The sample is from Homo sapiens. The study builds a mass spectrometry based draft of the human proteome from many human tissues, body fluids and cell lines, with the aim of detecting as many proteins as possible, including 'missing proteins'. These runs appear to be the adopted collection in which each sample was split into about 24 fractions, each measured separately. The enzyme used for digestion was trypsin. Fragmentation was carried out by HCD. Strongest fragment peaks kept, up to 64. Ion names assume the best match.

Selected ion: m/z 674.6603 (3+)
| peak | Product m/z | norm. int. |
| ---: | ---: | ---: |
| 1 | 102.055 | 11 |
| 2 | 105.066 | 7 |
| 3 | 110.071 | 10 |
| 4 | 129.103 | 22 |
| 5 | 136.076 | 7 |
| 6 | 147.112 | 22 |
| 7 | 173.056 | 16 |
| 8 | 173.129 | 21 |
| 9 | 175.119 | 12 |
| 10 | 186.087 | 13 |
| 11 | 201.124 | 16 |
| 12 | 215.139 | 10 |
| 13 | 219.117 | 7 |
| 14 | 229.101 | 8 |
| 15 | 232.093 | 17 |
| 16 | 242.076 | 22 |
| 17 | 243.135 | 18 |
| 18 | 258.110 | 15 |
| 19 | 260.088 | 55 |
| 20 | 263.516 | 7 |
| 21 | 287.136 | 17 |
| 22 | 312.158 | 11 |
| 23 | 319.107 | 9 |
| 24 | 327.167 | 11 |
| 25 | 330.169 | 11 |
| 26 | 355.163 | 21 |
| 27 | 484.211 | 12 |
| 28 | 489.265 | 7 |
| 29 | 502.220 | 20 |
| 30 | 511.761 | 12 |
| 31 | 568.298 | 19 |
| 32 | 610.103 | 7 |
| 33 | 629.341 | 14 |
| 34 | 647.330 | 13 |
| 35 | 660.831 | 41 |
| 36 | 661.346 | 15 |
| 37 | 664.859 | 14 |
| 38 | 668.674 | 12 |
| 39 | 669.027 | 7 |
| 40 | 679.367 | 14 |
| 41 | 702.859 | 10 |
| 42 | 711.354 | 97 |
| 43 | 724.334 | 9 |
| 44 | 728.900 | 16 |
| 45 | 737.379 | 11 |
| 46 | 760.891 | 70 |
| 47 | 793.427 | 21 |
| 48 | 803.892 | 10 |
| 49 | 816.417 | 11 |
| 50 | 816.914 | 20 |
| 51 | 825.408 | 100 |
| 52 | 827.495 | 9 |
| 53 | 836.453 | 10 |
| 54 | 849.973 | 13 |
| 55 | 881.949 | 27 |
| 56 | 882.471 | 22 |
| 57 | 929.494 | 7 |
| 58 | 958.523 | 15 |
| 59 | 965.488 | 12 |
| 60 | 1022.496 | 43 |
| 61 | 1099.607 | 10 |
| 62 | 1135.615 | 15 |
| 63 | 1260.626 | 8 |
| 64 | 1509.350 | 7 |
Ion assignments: y1+ +R = 175.119, y8+ = 965.488, y9+ +G = 1022.496, y10++ +L = 568.298, y12++ +GQ = 660.831, y13++ +T = 711.354, y14++ +V = 760.891, y15++ +E = 825.408, y16++ +L = 881.949, b2+ +DG = 173.056, b3+ +S = 260.088, b5+ +LE = 502.220, y15-H2O++ = 816.417, y15-NH3++ = 816.914, b3-H2O+ = 242.076, b4-H2O+ = 355.163, b5-H2O+ = 484.211, a3+ = 232.093, p-H2O+++ = 668.674, internal SL-CO = 173.129, internal GQ = 186.087, internal SL = 201.124, internal LE-CO = 215.139, internal LE = 243.135, internal TGQ = 287.136, internal SLE-H2O = 312.158, internal SLE = 330.169, imm E = 102.055
Best candidate: DGSLEVTGQLGEVM[Oxidation]KESAR
P(correct): 90%
Theoretical neutral mass: 2020.9735 Da; Precursor mass error: -7.1 ppm; Matched intensity: 64%; Organism: Homo sapiens; Measured neutral mass: 2020.959 Da; Order not fixed by the main ion series: D1-G2, G8-Q9, E12-A18